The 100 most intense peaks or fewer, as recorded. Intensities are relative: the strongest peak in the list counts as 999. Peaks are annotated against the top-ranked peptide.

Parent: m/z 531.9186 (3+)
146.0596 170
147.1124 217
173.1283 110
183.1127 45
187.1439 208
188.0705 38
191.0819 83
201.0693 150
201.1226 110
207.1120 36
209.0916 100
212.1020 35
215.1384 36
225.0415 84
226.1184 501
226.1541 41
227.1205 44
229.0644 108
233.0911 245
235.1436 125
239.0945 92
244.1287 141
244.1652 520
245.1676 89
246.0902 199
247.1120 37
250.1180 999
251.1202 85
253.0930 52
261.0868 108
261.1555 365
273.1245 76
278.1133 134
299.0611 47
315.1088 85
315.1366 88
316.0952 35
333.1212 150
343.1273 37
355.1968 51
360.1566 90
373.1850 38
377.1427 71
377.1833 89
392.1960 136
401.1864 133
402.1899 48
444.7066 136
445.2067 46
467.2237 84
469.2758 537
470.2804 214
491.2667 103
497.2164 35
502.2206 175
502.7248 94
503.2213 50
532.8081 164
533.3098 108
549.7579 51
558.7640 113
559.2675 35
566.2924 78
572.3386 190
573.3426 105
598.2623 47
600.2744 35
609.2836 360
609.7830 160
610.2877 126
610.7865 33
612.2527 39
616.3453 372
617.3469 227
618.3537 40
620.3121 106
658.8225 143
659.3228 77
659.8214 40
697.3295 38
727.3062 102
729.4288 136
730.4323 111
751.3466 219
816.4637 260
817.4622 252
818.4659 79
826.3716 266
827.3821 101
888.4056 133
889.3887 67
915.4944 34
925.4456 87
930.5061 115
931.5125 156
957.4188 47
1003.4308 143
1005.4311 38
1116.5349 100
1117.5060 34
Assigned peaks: 147.11: y1, 244.13: y2-17, 250.12: a2, 251.12: a2+i, 261.09: b2-17, 261.16: y2, 278.11: b2, 360.16: b3-17, 377.18: b3, 392.20: y3, 444.71: y7(2+), 445.21: y7(2+)+i, 467.22: internal TLDH, 491.27: y4, 497.22: internal LDHM, 502.22: y8(2+), 502.72: y8(2+)+i, 549.76: y9-18(2+), 558.76: y9(2+), 559.27: y9(2+)+i, 600.27: y10-18(2+), 609.28: y10(2+), 609.78: y10(2+)+i, 610.29: y10(2+)+2i, 610.79: y10(2+)+3i, 620.31: y5, 658.82: y11(2+), 659.32: y11(2+)+i, 659.82: y11(2+)+2i, 751.35: y6, 826.37: b7-17, 827.38: b7-17+i, 888.41: y7, 957.42: b8-17, 1003.43: y8
Best hit: NYVTLDHMEVMNK (near certain, 99%)
PTMs: none | Formula: C68H108N18O22S2 | Mass error: +0.8 ppm | Explained intensity: 40% | Cleavages seen: 11 of 12 | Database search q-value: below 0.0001 | Measured neutral mass: 1592.734 Da

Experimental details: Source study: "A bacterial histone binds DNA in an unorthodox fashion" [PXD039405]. Peptides were produced with trypsin as the protease. The experiment used HCD for fragmentation.